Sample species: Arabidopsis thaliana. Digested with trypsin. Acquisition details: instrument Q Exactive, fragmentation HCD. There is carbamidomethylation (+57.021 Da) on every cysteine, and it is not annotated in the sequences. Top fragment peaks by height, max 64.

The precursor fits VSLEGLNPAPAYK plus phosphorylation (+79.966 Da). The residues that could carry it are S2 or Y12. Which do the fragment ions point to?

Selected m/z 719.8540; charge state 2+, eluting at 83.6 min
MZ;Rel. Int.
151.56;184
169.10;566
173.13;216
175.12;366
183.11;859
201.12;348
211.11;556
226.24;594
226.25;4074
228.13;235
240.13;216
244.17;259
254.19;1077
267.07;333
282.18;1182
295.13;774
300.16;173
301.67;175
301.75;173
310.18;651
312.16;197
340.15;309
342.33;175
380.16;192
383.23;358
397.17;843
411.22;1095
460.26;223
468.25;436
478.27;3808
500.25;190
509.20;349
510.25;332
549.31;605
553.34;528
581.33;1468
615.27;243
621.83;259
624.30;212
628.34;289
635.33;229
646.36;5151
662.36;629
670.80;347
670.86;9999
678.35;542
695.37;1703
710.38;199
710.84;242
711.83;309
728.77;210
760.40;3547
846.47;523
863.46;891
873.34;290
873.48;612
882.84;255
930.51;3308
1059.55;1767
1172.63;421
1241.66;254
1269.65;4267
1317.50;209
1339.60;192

The site is S2, and the peptide is written VS[+79.9663]LEGLNPAPAYK. For y4 at 478.27, y6 at 646.36 and y7 at 760.40, S2 gives a match and placement on Y12 gives none.

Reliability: very strong
Peak assignments:
| m/z | ion |
|---|---|
| 169.10 | b2-H3PO4 |
| 228.13 | LN internal |
| 240.13 | APA internal |
| 267.07 | b2 |
| 282.18 | b3-H3PO4 |
| 300.16 | LEG internal |
| 310.18 | y2 |
| 380.16 | b3 |
| 411.22 | b4-H3PO4 |
| 460.26 | y4-H2O |
| 468.25 | b5-H3PO4 |
| 478.27 | y4 |
| 500.25 | PAPAY internal |
| 509.20 | b4 |
| 549.31 | y5 |
| 581.33 | b6-H3PO4 |
| 646.36 | y6 |
| 670.86 | prec-H3PO4 2+ |
| 695.37 | b7-H3PO4 |
| 710.84 | prec-H2O 2+ |
| 760.40 | y7 |
| 863.46 | b9-H3PO4 |
| 873.48 | y8 |
| 930.51 | y9 |
| 1059.55 | y10 |
| 1172.63 | y11 |
| 1241.66 | y12-H3PO4 |